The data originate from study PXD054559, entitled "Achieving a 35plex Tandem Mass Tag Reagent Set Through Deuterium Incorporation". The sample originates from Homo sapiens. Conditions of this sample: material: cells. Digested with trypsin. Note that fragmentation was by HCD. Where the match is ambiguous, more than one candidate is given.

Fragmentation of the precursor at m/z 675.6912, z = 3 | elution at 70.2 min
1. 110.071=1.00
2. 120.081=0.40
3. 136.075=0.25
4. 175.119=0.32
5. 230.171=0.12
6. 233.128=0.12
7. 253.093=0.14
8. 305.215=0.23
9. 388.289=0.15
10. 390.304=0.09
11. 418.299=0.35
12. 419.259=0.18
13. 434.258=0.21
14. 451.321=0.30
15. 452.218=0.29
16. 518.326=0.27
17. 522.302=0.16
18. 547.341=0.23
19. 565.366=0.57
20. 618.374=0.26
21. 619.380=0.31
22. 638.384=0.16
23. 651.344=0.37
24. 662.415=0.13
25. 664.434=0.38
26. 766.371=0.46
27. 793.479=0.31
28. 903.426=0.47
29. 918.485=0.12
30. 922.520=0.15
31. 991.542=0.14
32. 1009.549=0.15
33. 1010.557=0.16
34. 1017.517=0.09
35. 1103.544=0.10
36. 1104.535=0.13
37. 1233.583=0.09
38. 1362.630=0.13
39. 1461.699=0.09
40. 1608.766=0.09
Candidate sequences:
* (tmtpro)-LFVEESIHDEFVTR: near certain
Modified residues: a TMTpro tag on the N-terminus; Elemental formula: C86[13C]7H142N20[15N]2O28; Organism: Homo sapiens; Precursor neutral mass: 2024.052 Da; Order not fixed by the main ion series: F11-T13
Assignments:
y1: 175.119
y4: 522.302
y5: 651.344
y6: 766.371
y7: 903.426
y7 2+: 452.218
y9: 1103.544
b1: 418.299
b2: 565.366
b3: 664.434
b4: 793.479
b5: 922.520
b6: 1009.549
b6-H2O: 991.542
a1: 390.304
internal-HD: 253.093
immonium H: 110.071
immonium F: 120.081
cleaved tag: 305.215
b6 isotope: 1010.557